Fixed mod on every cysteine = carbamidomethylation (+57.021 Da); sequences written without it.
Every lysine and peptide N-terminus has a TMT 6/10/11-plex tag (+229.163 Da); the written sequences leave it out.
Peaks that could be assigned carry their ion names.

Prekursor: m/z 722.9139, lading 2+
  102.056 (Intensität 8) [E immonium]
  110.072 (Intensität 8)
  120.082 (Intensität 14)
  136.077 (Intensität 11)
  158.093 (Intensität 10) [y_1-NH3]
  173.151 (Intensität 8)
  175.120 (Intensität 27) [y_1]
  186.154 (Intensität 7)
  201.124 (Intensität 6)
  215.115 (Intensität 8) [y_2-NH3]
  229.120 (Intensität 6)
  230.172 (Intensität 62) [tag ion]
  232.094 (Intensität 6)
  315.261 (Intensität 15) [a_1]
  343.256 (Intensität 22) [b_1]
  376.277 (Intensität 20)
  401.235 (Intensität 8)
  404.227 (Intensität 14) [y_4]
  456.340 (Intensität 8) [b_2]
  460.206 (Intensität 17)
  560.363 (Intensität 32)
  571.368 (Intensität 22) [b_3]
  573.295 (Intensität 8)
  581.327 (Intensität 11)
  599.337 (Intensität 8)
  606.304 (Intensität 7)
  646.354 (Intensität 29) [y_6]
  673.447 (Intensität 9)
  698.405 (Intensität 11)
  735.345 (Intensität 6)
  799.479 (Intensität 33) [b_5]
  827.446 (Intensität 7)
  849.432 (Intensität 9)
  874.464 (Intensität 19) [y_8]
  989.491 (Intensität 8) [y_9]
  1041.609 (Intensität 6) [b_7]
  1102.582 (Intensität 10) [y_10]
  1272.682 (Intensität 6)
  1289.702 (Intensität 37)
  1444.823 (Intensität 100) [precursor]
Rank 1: LIDIDIETAGR
Match confidence: 99%
Bonds covered: 6 of 10; Source protein: Ribonuclease E (cafA2, Q0K8K8); Residues: 24-34; Taxon: Cupriavidus necator; Observed mass: 1443.813 Da; Order taken from the database: I4-D5, I6-E7, T8-G10

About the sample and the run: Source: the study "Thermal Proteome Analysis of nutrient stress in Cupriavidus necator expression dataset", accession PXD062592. Sample organism: Cupriavidus necator H16. Recorded for this sample: strain: H16; material: cells. Digest: trypsin. Analysis was carried out on Q Exactive. The peak lists were processed by MaxQuant, which moves fragments of known charge to their 1+ m/z.